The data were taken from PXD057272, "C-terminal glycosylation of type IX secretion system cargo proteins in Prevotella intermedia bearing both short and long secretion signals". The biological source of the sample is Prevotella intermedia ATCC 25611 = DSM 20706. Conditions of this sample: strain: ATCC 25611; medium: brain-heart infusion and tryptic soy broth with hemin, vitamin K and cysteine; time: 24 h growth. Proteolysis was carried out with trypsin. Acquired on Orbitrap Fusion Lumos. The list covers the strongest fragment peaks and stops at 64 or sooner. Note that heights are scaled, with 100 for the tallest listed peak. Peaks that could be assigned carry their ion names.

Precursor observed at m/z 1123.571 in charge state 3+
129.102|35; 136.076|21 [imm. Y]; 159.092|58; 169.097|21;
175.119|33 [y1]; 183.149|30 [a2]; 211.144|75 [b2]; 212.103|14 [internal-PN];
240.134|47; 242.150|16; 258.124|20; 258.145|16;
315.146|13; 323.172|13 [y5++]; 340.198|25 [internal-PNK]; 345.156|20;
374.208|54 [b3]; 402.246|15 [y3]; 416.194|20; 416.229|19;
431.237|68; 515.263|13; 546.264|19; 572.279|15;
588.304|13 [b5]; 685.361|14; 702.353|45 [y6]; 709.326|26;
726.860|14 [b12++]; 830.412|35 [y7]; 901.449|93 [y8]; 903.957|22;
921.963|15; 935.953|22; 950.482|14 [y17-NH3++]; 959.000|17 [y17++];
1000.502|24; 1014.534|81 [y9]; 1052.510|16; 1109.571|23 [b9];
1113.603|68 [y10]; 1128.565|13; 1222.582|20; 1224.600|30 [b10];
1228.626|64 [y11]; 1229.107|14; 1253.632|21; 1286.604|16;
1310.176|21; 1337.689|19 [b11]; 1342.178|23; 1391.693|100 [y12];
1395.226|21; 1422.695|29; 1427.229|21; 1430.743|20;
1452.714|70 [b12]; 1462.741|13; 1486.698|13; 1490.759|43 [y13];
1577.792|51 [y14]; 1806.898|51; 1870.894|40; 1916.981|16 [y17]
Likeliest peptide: [+26.0157]-LAYVDQQHKDIDPNKSVYDVIAQGNENIR
Reliability: 0.80
Neutral mass: 3367.691 Da